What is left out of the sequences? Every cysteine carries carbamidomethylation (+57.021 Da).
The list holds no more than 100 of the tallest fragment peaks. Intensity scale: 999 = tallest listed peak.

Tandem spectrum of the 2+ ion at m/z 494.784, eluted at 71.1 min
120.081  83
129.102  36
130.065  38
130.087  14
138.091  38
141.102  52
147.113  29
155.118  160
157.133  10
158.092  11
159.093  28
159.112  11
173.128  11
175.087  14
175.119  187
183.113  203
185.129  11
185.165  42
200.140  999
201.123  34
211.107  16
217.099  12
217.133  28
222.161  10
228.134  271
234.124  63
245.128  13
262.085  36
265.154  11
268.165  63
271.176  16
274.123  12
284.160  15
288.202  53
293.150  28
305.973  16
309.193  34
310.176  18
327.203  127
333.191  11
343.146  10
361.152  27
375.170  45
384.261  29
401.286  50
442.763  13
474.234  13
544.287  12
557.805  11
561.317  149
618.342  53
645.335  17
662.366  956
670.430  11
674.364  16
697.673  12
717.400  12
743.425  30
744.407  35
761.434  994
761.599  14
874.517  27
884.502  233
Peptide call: NLVTCLLR - near certain, 99%
PTMs: only the fixed ones | Elemental formula: C42H77N13O12S | Calculated mass: 987.5535 Da | Share of listed intensity explained: 78% | Backbone bonds with an ion: 7 of 7 | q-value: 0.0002 | Protein: Large ribosomal subunit protein bL17 (rplQ, Q18CI8) | Organism: Clostridioides difficile | Order taken from the database: none
Peak assignments: y1 +R at 175.119; y2 +L at 288.202; y3 +L at 401.286; y4 +C at 561.317; y5 +T at 662.366; y6 +V at 761.434; y7 +L at 874.517; b2 +NL at 228.134; b3 +V at 327.203; y1-NH3 at 158.092; y2-NH3 at 271.176; y3-NH3 at 384.261; y4-NH3 at 544.287; y5-NH3 at 645.335; y6-H2O at 743.425; y6-NH3 at 744.407; b2-NH3 at 211.107; b3-H2O at 309.193; b3-NH3 at 310.176; a2 at 200.140; int. VT-CO at 173.128; int. VT-H2O at 183.113; int. VT at 201.123; int. TC at 262.085; int. CL at 274.123; int. VTC-H2O at 343.146; int. VTC at 361.152; int. TCL at 375.170; int. LVTC at 474.234

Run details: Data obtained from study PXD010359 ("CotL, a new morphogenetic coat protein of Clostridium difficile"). The sample was prepared from Clostridioides difficile 630. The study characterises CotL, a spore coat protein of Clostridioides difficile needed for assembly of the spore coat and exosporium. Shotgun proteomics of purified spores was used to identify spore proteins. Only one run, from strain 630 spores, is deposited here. Recorded for this sample: strain: 630; material: spores; extract: total spore proteins, urea 8 M. Cleavage enzyme: trypsin. Precursors were fragmented using HCD; instrument: Q Exactive HF.